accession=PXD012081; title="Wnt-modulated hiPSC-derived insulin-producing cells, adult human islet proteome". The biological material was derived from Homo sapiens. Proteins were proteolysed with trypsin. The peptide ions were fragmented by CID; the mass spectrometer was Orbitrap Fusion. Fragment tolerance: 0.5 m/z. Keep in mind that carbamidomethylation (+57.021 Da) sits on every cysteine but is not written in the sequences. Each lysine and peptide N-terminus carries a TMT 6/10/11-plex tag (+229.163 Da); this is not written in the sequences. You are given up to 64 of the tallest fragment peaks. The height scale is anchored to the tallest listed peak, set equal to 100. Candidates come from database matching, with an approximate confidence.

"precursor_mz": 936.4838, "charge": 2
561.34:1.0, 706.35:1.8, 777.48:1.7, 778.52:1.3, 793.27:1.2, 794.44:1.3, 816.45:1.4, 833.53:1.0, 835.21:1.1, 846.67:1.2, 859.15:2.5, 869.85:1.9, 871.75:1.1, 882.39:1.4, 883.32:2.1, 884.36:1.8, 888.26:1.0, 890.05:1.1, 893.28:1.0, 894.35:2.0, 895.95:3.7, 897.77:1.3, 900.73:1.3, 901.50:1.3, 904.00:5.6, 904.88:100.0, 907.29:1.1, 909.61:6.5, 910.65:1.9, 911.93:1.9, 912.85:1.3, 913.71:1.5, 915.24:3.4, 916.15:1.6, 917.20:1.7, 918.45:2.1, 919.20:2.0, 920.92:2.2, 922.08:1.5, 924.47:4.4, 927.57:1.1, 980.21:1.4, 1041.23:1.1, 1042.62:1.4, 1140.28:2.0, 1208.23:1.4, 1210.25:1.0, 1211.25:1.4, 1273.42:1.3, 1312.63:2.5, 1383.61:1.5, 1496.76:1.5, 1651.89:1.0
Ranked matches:
  M(ox)LATACWSGLCK | 90%
Formula: C75[13C]8H136N18[15N]2O22S3 | Calculated monoisotopic mass: 1870.9509 Da | Share of listed intensity explained: 0% | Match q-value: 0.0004 | Neutral mass: 1870.953 Da
Assigned peaks: nothing assigned